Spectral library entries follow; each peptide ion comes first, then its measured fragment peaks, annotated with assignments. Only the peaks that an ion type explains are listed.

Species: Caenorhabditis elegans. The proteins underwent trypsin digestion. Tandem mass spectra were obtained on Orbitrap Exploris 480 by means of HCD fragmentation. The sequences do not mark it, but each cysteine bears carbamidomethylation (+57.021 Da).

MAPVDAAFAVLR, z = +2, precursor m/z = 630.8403
120.080 11 <Imm-F>
169.132 73 <internal PV-28>
175.089 15 <a2>
175.117 7 <y1>
185.164 21 <internal VL-28>
197.128 31 <internal PV>
203.084 10 <b2>
213.159 9 <internal VL>
300.136 4 <b3>
312.155 27 <internal PVD>
383.190 14 <internal APVD>
454.229 7 <internal PVDAA>
529.801 51 <y10(2+)>
605.375 19 <y5>
676.405 28 <y6>
747.448 27 <y7>
862.473 100 <y8>
961.538 36 <y9>
1058.597 28 <y10>
1129.639 4 <y11>
Chance of being right: 99%

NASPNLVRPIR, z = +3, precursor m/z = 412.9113
141.065 14 <internal AS-18>
158.091 40 <a2>
159.075 4 <internal AS>
169.060 7 <b2-17>
175.118 29 <y1>
183.148 3 <internal PI-28>
186.086 24 <b2>
200.139 3 <internal NL-28>
211.143 3 <internal PI>
212.102 6 <internal PN>
228.135 2 <internal NL>
271.178 4 <y4(2+)>
288.202 7 <y2>
320.715 9 <y5(2+)>
322.207 13 <y8(3+)>
325.186 4 <internal PNL>
377.254 13 <y6(2+)>
385.254 7 <y3>
425.764 7 <y7-17(2+)>
434.277 14 <y7(2+)>
466.252 5 <b9-18(2+)>
474.293 12 <y8-17(2+)>
482.803 100 <y8(2+)>
517.314 3 <y9-18(2+)>
517.810 4 <y9-17(2+)>
526.319 95 <y9(2+)>
561.837 29 <y10(2+)>
623.393 6 <y5-17>
850.522 4 <y7-17>
Chance of being right: 99%

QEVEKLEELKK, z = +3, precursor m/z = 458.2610
129.101 100 <y1-18>
130.085 21 <y1-17>
147.112 33 <y1>
194.650 5 <y3(2+)>
201.122 8 <internal EV-28>
215.138 5 <internal LE-28>
229.118 7 <internal EV>
230.112 7 <a2>
240.098 6 <b2-18>
241.079 15 <b2-17>
242.185 6 <internal KL>
243.133 3 <internal LE>
250.165 3 <y4-18(2+)>
275.207 10 <y2>
314.687 4 <y5-18(2+)>
339.165 5 <b3-18>
340.150 7 <b3-17>
355.197 8 <b6-18(2+)>
364.206 4 <b6(2+)>
371.227 6 <y6-18(2+)>
372.174 4 <internal LEE>
372.559 6 <y9(3+)>
380.233 7 <y6(2+)>
388.291 9 <y3>
435.275 6 <y7-18(2+)>
444.279 19 <y7(2+)>
452.255 64 <prec-18(3+)>
452.587 70 <prec-17(3+)>
468.203 11 <b4-18>
499.325 4 <y4-18>
499.796 20 <y8-18(2+)>
508.801 22 <y8(2+)>
517.333 15 <y4>
549.825 4 <y9-17(2+)>
558.334 27 <y9(2+)>
596.306 7 <b5-18>
597.292 5 <b5-17>
604.830 10 <b10-18(2+)>
613.837 16 <b10(2+)>
628.363 7 <y5-18>
646.372 20 <y5>
710.365 7 <b6-17>
741.445 4 <y6-18>
759.457 20 <y6>
839.412 4 <b7-17>
887.557 7 <y7>
Chance of being right: 99%

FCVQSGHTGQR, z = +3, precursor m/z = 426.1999
120.080 100 <Imm-F>
133.042 6 <Imm-C(cam)>
175.118 5 <y1>
200.138 1 <internal VQ-28>
216.097 1 <internal QS>
228.133 7 <internal VQ>
232.110 20 <internal CV-28>
260.105 5 <internal CV>
280.110 4 <a2>
282.119 1 <internal SGH>
290.649 2 <y5-18(2+)>
299.655 4 <y5(2+)>
308.104 10 <b2>
319.162 1 <y6-18(2+)>
328.163 2 <y6(2+)>
360.197 6 <y3>
362.675 3 <y7-18(2+)>
371.681 8 <y7(2+)>
388.164 1 <internal CVQ>
435.709 6 <y8(2+)>
461.245 12 <y4>
476.239 4 <y9-18(2+)>
485.243 15 <y9(2+)>
556.255 5 <y10-18(2+)>
556.747 6 <y10-17(2+)>
565.258 12 <y10(2+)>
598.303 4 <y5>
655.323 8 <y6>
724.346 4 <y7-18>
742.355 33 <y7>
853.385 5 <y8-17>
870.412 13 <y8>
969.484 1 <y9>
Chance of being right: 99%